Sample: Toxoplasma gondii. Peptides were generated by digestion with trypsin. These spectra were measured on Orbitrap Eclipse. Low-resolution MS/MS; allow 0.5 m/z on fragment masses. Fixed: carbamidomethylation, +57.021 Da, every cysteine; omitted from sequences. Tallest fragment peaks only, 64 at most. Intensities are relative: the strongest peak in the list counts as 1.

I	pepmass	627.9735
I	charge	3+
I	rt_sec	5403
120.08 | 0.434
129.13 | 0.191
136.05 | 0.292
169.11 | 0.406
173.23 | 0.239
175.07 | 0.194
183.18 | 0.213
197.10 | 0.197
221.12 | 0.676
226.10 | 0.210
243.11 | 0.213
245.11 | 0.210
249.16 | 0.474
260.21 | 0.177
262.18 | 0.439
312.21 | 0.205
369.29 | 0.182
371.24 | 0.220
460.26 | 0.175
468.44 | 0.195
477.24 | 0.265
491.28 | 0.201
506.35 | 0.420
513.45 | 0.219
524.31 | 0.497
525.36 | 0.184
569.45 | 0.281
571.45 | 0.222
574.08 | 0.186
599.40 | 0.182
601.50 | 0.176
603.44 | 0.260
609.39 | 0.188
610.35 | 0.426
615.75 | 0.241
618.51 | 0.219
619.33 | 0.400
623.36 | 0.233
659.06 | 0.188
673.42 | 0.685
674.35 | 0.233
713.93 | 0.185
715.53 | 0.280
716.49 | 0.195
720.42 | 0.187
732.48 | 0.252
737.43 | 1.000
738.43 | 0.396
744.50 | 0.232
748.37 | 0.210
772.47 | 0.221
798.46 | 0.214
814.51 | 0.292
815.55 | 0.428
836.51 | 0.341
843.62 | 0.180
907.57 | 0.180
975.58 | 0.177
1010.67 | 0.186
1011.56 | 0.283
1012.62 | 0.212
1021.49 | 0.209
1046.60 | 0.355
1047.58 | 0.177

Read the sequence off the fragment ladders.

With m/z 627.9735 and charge 3+, the precursor has a neutral mass of 1880.899 Da.

y ladder as read from the C-terminus, with water plus a proton (19.018) as the base:
y1 175.07: +156.05 = R
y2 262.18: +87.11 = S
y4 524.31: +262.13 = a gap consistent with D + F, or D + M(+15.99), or M + M, or V + Y
y5 623.36: +99.05 = V
y6 737.43: +114.07 = N
y7 836.51: +99.08 = V
y8 907.57: +71.06 = A
y9 1021.49: +113.92 = N
Last y ion to whole peptide (MH+): 860.42 = an unresolved gap

Stepping through the b ions from the N-terminus, beginning from a proton (1.007):
b2 249.16: +248.15 = a gap consistent with F + T, or M(+15.99) + T
b4 491.28: +242.12 = a gap consistent with E + L/I, or K/Q + N
b5 619.33: +128.05 = K/Q
b6 732.48: +113.15 = L/I
b8 975.58: +243.10 = a gap consistent with D + K/Q, or E + N, or G + W, or R + S
b9 1046.60: +71.02 = A

The complement of y 1021.49 lies 128.94 from b 732.48: E

These steps get as far as [248.15 Da][242.12 Da](K/Q)LENAVNV[262.13 Da]SR, leaving the gaps open. Each L may be isoleucine.

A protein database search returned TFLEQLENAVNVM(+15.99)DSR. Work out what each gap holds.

248.15: TF, 248.116 by calculation
242.12: LE, 242.127 by calculation
262.13: M(+15.99)D, 262.062 by calculation
Peptide mass: 1880.894 Da (calculated).

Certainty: near certain, 99%
Peak identities: {"y1": 175.07, "y2": 262.18, "y4": 524.31, "y5": 623.36, "y5²⁺": 312.21, "y6": 737.43, "y6²⁺": 369.29, "y7": 836.51, "y8": 907.57, "y9": 1021.49, "b2": 249.16, "b4": 491.28, "b5": 619.33, "b6": 732.48, "b8": 975.58, "b9": 1046.60, "y6-NH3": 720.42, "b13-H2O²⁺": 744.50, "a2": 221.12, "Imm-F": 120.08, "y4+i": 525.36, "y6+i": 738.43, "b9+i": 1047.58}